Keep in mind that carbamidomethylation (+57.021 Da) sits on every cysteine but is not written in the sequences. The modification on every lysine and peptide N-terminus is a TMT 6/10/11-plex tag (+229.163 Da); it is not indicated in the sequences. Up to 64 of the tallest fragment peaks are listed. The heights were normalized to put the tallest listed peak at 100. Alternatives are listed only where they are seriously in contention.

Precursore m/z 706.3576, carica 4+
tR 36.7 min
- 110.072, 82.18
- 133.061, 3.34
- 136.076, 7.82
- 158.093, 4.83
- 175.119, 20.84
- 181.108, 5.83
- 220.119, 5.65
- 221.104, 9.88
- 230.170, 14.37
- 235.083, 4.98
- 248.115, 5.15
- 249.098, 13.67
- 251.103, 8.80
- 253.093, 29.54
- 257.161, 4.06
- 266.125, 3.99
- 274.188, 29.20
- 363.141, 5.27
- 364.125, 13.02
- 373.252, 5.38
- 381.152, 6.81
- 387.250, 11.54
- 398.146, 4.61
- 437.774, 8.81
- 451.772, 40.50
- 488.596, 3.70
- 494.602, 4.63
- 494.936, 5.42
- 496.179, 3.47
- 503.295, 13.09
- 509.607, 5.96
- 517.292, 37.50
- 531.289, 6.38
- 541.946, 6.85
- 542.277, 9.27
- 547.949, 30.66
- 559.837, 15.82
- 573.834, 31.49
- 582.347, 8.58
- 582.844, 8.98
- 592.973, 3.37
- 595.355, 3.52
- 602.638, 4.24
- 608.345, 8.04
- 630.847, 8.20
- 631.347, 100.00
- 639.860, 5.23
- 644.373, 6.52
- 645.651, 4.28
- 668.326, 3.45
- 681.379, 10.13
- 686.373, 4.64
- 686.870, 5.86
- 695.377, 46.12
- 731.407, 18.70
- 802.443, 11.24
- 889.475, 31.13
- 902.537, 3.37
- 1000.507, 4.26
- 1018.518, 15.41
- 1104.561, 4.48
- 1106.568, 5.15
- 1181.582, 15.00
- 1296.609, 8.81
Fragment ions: 110.072 is imm. H, 136.076 is imm. Y, 158.093 is y1-17, 175.119 is y1, 230.170 is whole tag, 253.093 is internal HD, 257.161 is y2-17, 266.125 is internal QH, 274.188 is y2, 381.152 is internal N(+0.98)QH, 387.250 is b3^2+, 451.772 is b4^2+, 496.179 is internal N(+0.98)QHD, 509.607 is b9^3+, 517.292 is b5^2+, 531.289 is y4, 547.949 is b10^3+, 573.834 is b6^2+, 631.347 is b7^2+, 644.373 is y5, 686.373 is b8-18^2+, 686.870 is b8-17^2+, 695.377 is b8^2+, 731.407 is y6, 802.443 is y7, 889.475 is y8, 902.537 is b4, 1000.507 is y9-18, 1018.518 is y9, 1181.582 is y10, 1296.609 is y11
Best match: GKEEMLN(+0.98)QHDYESASLQEVR
Probability correct: 90%
Other candidates: GKEEMLNQ(+0.98)HDYESASLQEVR 10%
Precursor mass error: +1.9 ppm
Explained intensity: 74%
Protein: Alpha-actinin-3 (Actn3, O88990)
Location: 425-444
Taxon: Mus musculus
Precursor neutral mass: 2821.401 Da
Order not fixed by the main ion series: G1-E3, Q17-E18

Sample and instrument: The sample material stems from Mus musculus. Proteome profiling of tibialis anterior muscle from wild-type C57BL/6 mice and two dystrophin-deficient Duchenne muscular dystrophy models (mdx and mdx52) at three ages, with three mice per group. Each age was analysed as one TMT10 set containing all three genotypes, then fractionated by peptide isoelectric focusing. Conditions of this sample: strain: C57BL/6 background; material: tibialis anterior muscle; health: mixed: healthy and Duchenne muscular dystrophy models; multiplexed genotypes: wild type, mdx, mdx52 (3 mice each); fraction: IEF fraction 33. Proteolysis: trypsin. Data were collected with HCD fragmentation on Q Exactive.